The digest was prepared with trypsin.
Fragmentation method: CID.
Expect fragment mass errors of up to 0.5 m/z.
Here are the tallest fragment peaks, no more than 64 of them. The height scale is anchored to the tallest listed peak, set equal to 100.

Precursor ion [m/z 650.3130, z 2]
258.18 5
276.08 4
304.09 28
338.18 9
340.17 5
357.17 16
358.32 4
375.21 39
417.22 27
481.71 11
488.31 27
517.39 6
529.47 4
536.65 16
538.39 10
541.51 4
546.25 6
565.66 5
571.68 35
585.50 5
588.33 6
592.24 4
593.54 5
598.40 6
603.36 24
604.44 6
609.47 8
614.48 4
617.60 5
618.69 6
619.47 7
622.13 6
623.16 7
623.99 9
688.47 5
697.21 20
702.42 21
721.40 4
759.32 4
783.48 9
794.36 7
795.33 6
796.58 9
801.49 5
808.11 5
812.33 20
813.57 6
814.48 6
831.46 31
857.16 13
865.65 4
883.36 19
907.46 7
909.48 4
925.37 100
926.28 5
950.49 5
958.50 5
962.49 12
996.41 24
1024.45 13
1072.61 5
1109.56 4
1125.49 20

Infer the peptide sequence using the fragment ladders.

Precursor m/z = 650.3130, charge = 2+, neutral mass = 1298.611 Da.

With water plus a proton (19.018) as the starting point, the y ladder from the C-terminus reads:
y2 304.09: +285.07 = possibly E + R, or V + W
y3 417.22: +113.13 = L/I
y4 546.25: +129.03 = E
y 697.21: +150.96 = a gap (residues unknown)
y 812.33: +115.12 = D
y 925.37: +113.04 = L/I
y 1024.45: +99.08 = V
Between the last y ion and the whole peptide (MH+): 275.17 = possibly C(+57.02) + D, or F + K/Q, or K/Q + M(+15.99)

From a start of one proton (1.007), the b ions read from the N-terminal end:
b2 276.08: +275.07 = possibly C(+57.02) + D, or F + K/Q, or K/Q + M(+15.99)
b3 375.21: +99.13 = V
b4 488.31: +113.10 = L/I
b5 603.36: +115.05 = D
b 883.36: +280.00 = a gap (residues unknown)
b 996.41: +113.05 = L/I
b 1125.49: +129.08 = E
Interval from the last b ion to the full peptide (MH+ less H2O): 156.12 = R

So far the sequence reads <275.07>VLD<150.96>ELER, with masses in place of the unread parts. L stands for leucine or isoleucine, which have the same mass.

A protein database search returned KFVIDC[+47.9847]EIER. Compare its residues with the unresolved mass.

275.07: KF, 275.163 by calculation
150.96: C[+47.9847], 150.994 by calculation
Its calculated mass is 1298.618 Da, and the precursor gives 1298.611.

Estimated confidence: fairly high, 90%
Explained peaks: b2-H2O = 258.18, b2 = 276.08, y2 = 304.09, b3-H2O = 357.17, b3 = 375.21, y3 = 417.22, b4 = 488.31, y4 = 546.25, b5 = 603.36, b5 iso1 = 604.44, y5 = 697.21, y6-H2O = 794.36, y6 = 812.33, b7 = 883.36, y7 = 925.37, y7 iso1 = 926.28, b8 = 996.41, y8 = 1024.45, b9 = 1125.49